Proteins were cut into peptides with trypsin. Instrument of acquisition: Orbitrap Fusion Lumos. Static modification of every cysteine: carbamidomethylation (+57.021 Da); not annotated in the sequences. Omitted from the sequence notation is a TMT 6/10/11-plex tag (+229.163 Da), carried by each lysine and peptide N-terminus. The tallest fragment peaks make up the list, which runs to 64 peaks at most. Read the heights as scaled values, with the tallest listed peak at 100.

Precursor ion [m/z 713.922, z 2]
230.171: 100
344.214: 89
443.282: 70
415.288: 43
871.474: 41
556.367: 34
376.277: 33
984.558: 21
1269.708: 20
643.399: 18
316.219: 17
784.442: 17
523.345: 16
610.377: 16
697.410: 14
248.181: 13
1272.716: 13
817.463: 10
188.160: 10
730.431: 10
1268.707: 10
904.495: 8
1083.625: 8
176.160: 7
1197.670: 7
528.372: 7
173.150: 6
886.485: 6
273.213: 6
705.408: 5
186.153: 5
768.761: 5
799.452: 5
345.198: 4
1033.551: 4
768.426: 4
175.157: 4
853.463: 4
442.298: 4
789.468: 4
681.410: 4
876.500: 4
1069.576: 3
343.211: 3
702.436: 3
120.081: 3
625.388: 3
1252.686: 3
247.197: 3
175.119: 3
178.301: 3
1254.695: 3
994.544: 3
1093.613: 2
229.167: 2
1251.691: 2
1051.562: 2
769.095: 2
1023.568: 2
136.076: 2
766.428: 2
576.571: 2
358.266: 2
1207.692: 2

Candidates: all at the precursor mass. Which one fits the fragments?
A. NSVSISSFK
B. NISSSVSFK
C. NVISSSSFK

Choose C, NVISSSSFK. How many b and y ions does each candidate match? 10 for A, 8 for B and 16 for C.

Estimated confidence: 99%
Peaks accounted for: F immonium (120.081); tag ion (230.171); a1 (316.219); b1 (344.214); y1-H2O (358.266); y1 (376.277); a2 (415.288); b2 (443.282); y2 (523.345); a3 (528.372); b3 (556.367); y3 (610.377); b4-H2O (625.388); b4 (643.399); y4 (697.410); a5 (702.436); parent-NH3^2 (705.408); b5 (730.431); y5-H2O (766.428); y5 (784.442); a6 (789.468); b6-H2O (799.452); b6 (817.463); y6-H2O (853.463); y6 (871.474); a7 (876.500); b7-H2O (886.485); b7 (904.495); y7 (984.558); a8 (1023.568); b8-H2O (1033.551); b8 (1051.562); y8 (1083.625)